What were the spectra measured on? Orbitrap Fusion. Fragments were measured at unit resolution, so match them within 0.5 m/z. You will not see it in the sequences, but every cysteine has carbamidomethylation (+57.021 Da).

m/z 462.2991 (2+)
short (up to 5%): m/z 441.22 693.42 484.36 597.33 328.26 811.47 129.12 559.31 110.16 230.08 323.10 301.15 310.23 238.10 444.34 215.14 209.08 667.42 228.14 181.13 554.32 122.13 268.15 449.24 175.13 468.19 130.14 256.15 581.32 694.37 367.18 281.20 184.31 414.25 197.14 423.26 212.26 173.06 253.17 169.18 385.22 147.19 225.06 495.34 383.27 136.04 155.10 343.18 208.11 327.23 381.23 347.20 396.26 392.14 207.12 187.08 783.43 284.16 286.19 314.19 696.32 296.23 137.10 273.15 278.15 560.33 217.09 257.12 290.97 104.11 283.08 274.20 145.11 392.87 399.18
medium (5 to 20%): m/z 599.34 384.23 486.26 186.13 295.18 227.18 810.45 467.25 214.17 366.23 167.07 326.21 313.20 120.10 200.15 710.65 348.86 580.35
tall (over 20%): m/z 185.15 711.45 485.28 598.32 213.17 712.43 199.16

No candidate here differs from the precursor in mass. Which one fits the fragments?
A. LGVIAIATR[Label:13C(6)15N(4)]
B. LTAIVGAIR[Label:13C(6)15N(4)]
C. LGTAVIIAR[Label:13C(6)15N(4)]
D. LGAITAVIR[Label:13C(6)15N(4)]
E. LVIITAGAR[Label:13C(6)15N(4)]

Chosen: E (LVIITAGAR[Label:13C(6)15N(4)]).

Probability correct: 0.99
Peaks accounted for: 185.15 -> y(1) or a(2) | 711.45 -> y(7) | 485.28 -> y(5) | 598.32 -> y(6) | 213.17 -> b(2) | 712.43 -> y(7) iso1 | 599.34 -> y(6) iso1 | 384.23 -> y(4) | 486.26 -> y(5) iso1 | 295.18 -> y(3)-H2O | 810.45 -> y(8) | 467.25 -> y(5)-H2O | 366.23 -> y(4)-H2O | 167.07 -> y(1)-H2O | 326.21 -> b(3) | 313.20 -> y(3) | 580.35 -> y(6)-H2O | 693.42 -> y(7)-H2O | 811.47 -> y(8) iso1 | 238.10 -> y(2)-H2O | 694.37 -> y(7)-H2O iso1 | 385.22 -> y(4) iso1